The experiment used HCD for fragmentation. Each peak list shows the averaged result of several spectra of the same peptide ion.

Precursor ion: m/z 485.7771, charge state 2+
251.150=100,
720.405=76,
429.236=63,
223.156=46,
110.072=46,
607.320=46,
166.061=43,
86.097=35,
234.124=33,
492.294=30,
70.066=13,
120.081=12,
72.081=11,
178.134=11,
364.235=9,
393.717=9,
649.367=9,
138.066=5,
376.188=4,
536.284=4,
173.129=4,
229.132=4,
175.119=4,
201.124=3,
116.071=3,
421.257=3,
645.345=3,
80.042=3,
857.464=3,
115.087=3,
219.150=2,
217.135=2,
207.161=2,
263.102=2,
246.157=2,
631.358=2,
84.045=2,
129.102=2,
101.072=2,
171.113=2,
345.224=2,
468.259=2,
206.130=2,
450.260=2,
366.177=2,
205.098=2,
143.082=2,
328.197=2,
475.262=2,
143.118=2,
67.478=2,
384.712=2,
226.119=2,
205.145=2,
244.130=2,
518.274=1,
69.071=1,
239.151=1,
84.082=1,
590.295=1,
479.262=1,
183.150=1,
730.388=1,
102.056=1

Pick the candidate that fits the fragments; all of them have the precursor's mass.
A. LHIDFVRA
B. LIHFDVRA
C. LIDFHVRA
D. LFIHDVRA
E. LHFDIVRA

A
How many b and y ions match? 10 for A, 6 for B, 4 for C, 4 for D and 6 for E.

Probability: 99%
What each peak is:
y2 246.157
y3 345.224
y4 492.294
y5 607.320
y6 720.405
y7 857.464
y7++ 429.236
b2 251.150
b3 364.235
b4 479.262
y2-NH3 229.132
y3-NH3 328.197
y4-NH3 475.262
y5-NH3 590.295
a2 223.156
int. DF 263.102
int. HID 366.177
int. IDF 376.188
int. DFVR 518.274
V immonium 72.081
L/I immonium 86.097
H immonium 110.072
F immonium 120.081